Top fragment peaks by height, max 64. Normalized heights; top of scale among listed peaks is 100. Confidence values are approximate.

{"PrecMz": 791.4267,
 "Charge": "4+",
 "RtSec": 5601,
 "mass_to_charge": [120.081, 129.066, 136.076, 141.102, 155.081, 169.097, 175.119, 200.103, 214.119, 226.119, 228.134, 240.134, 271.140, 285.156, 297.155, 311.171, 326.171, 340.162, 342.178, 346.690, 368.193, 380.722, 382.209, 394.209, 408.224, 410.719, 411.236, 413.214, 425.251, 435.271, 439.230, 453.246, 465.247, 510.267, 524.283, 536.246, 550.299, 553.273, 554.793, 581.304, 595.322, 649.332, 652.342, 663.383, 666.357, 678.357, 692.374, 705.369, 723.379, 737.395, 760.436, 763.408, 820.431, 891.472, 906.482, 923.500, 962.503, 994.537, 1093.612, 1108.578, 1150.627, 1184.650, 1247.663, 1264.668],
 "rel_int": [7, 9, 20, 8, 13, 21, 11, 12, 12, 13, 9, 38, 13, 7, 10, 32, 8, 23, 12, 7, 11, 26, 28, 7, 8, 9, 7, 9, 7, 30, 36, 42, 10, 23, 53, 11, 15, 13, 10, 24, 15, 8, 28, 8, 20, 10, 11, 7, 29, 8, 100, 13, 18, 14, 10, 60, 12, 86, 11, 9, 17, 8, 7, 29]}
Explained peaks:
y1 +R	175.12
y3 +LF	435.27
y4 +D	550.30
y5 +L	663.38
y6 +P	760.44
y6(2+)	380.72
y7 +Y	923.50
y8 +A	994.54
y9 +V	1093.61
y10 +G	1150.63
y11 +N	1264.67
b2 +GA	129.07
b3 +A	200.10
b4 +P	297.16
b5 +A	368.19
b6 +A	439.23
b7 +A	510.27
b8 +A	581.30
b9 +A	652.34
b10 +A	723.38
b11 +P	820.43
b12 +A	891.47
b13 +A	962.50
y7-18(2+)	453.25
b10-18	705.37
a6	411.24
internal AP-28	141.10
internal PG	155.08
internal AP	169.10
internal NV	214.12
internal APG	226.12
internal NI	228.13
internal AAP	240.13
internal VNG	271.14
internal ANV	285.16
internal AAPA	311.17
internal PLD	326.17
internal PGAN	340.16
internal GANV	342.18
internal PAAAA	382.21
internal PAAPG	394.21
internal PAAPGA	465.25
internal PGANVN	553.27
imm F	120.08
imm Y	136.08
Match: GAAPAAAAAAPAAPGANVNIATVNGVAYPLDLFR
Confidence: confident
Calculated monoisotopic mass: 3161.6622 Da | Intensity explained: 81% | Bonds covered: 22 of 33 | Protein: peptidylprolyl isomerase (THSYN_19480, A0A2K8UCW5) | Residues: 30-63 | Order not shown by the fragments: G1-A2, P14-V23, L32-F33

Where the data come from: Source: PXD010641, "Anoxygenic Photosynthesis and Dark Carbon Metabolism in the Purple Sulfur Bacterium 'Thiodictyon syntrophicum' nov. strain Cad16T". Biological source: Candidatus Thiodictyon syntrophicum str. Cad16. Cell pellets lysed in sodium deoxycholate, sonicated, digested with iST kit; nanoLC C18 column, Q Exactive DDA, label-free quantification with MaxQuant. Sample conditions: strain: Cad16T; genome: GCA_002813775.1; material: cells from in situ dialysis bag culture; medium: autotrophic Pfennig's medium II; setting: Lake Cadagno chemocline, in situ. Proteins were subjected to digestion with trypsin. Recorded with HCD fragmentation (instrument: Q Exactive).